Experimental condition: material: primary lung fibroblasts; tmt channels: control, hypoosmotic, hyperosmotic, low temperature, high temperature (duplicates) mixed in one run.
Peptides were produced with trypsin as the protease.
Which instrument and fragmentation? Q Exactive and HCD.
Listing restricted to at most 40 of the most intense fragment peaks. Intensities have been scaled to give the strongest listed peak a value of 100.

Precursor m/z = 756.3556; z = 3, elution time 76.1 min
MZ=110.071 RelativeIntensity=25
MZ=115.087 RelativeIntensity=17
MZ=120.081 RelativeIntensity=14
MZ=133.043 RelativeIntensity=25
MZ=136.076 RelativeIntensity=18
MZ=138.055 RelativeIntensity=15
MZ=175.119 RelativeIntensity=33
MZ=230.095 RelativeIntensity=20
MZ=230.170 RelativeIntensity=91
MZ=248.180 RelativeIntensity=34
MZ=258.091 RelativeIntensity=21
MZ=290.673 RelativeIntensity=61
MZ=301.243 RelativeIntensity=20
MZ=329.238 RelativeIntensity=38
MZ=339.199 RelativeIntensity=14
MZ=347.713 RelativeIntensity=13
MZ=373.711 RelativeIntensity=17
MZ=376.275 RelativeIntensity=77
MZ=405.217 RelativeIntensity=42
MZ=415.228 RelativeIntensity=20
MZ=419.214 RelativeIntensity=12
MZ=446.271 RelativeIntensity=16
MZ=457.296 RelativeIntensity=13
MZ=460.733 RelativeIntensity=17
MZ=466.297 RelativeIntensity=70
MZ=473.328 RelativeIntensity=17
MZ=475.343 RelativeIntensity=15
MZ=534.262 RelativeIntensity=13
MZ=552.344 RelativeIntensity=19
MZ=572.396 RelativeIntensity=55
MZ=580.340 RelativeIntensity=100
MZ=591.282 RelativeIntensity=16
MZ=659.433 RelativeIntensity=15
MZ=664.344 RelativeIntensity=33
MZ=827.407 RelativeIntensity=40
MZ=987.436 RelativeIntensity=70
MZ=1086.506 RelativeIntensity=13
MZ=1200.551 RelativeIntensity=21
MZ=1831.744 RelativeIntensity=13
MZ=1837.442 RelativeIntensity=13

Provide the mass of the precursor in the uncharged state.
Neutral mass: 2266.045 Da; formula: (m/z − 1.00728) × 3.

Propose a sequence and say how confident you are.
{"[+229.1629]-VHNPC[+57.0215]TENVC[+57.0215]YSMAVTR": 0.99}

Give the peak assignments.
110.071 imm. H, 133.043 imm. C(cam), 136.076 imm. Y, 175.119 y1, 230.095 int. PC[+57.0215]-CO, 230.170 cleaved tag, 258.091 int. PC[+57.0215], 290.673 b3++, 301.243 a1, 329.238 b1, 339.199 b4++, 419.214 b5++, 446.271 y4, 460.733 b6-H2O++, 466.297 b2, 534.262 b7++, 552.344 a3, 580.340 b3, 591.282 b8++, 664.344 y6, 827.407 y7, 987.436 y8, 1086.506 y9, 1200.551 y10

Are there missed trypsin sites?
The peptide contains none.

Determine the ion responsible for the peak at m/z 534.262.
At m/z 534.262: b7++, corresponding to the first 7 residues (VHNPCTE), charge 2+.

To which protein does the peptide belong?
Signal-induced proliferation-associated 1-like protein 3 (Sipa1l3, G3X9J0), residues 747 to 763.